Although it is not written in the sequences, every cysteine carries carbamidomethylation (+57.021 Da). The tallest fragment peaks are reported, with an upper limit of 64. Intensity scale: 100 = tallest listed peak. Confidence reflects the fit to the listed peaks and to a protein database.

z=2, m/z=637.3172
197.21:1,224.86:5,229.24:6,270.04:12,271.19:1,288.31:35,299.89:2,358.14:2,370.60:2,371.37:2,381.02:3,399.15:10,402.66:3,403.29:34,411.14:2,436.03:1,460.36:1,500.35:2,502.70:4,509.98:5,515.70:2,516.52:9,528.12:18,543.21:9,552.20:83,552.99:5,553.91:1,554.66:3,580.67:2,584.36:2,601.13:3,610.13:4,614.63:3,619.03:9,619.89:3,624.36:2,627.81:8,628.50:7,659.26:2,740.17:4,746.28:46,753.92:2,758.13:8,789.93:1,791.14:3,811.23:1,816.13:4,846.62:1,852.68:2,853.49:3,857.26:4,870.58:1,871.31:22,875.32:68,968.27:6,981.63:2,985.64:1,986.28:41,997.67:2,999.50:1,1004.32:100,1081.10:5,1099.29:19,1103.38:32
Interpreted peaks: 270.04 -> b3; 381.02 -> b4-H2O; 399.15 -> b4; 403.29 -> y3; 502.70 -> y8++; 528.12 -> b5; 543.21 -> y9-H2O++; 552.20 -> y9++; 740.17 -> b7-H2O; 746.28 -> y6; 758.13 -> b7; 857.26 -> y7-H2O; 871.31 -> b8; 875.32 -> y7; 968.27 -> b9-H2O; 986.28 -> b9; 1004.32 -> y8; 1099.29 -> b10; 1103.38 -> y9
Call: GIVEEDDLDLR, 99%
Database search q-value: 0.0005; Taxon: Oryza sativa; Order not fixed by the main ion series: G1-I2

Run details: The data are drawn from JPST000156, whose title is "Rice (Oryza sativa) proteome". Sample origin: Oryza sativa. Conditions of this sample: material: undifferentiated cultured cells; extract: tryptic digest; fraction: SCX fraction 2. Proteins were proteolysed with trypsin. Data were collected on LTQ Orbitrap. Expect fragment mass errors of up to 0.5 m/z.